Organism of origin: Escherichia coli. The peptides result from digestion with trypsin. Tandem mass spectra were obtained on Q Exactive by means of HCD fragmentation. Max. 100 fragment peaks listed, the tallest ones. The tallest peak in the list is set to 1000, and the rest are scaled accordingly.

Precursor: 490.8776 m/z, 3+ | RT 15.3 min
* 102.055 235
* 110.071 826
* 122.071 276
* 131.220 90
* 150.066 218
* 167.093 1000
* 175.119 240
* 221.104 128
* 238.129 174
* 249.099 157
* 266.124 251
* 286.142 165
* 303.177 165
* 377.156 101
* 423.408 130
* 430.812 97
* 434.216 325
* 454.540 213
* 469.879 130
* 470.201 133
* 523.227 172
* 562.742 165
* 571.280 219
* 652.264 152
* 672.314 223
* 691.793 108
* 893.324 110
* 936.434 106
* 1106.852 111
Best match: [Carbamidomethyl]-HAQEEM[Oxidation]THMQR [0.60]; alternatively H[Carbamidomethyl]AQEEM[Oxidation]THMQR [0.10]
Measured neutral mass: 1469.611 Da
Fragment matches, taking the likeliest candidate: 167.093 a1, 110.071 imm H, 434.216 y3, 266.124 b2, 175.119 y1, 102.055 imm E, 672.314 y5, 571.280 y4, 238.129 a2, 523.227 b4, 286.142 y4^2, 303.177 y2, 652.264 b5, 377.156 b3-17